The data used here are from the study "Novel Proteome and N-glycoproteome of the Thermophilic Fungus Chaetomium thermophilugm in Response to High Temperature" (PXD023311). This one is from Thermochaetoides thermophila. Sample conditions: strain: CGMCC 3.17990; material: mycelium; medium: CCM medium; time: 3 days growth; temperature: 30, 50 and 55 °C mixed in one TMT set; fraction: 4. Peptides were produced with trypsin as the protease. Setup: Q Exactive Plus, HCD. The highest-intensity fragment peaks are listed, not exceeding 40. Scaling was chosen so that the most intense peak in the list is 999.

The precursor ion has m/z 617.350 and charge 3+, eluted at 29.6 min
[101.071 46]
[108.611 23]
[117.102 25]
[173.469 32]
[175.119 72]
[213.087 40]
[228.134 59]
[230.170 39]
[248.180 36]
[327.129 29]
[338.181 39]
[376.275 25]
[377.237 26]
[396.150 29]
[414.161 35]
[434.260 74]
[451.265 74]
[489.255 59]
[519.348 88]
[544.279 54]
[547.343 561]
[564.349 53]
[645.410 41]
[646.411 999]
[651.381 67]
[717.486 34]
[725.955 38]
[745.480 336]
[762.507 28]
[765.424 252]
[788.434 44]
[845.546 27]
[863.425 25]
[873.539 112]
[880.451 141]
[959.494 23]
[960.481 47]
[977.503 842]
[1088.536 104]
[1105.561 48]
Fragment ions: 101.071: imm(Q), 175.119: y1+, 213.087: internal PD, 228.134: internal VQ, 230.170: whole tag, 327.129: internal PDN, 338.181: y2+, 377.237: b1+, 414.161: internal PDNS, 434.260: b2+, 451.265: y3+, 489.255: y8++, 519.348: a3+, 544.279: y9-H2O++, 547.343: b3+, 564.349: y4+, 646.411: b4+, 651.381: y5+, 717.486: a5+, 745.480: b5+, 765.424: y6+, 845.546: a6+, 863.425: y7-NH3+, 873.539: b6+, 880.451: y7+, 959.494: y8-H2O+, 960.481: y8-NH3+, 977.503: y8+, 1088.536: y9-NH3+, 1105.561: y9+
Interpretation: [TMT6plex]-FGLVVQPDNSIIYR
Certainty: 0.99
Other possibilities: nothing close
PTMs: a TMT 6/10/11-plex tag on the N-terminus | Calculated mass: 1849.0301 Da | Bonds covered: 13 of 13 | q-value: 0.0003 | Protein: 1,4-alpha-glucan-branching enzyme (CTHT_0006230, G0RYC8) | Residues: 62-75 | Protein's organism: Chaetomium thermophilum | Stretches of unproven order: none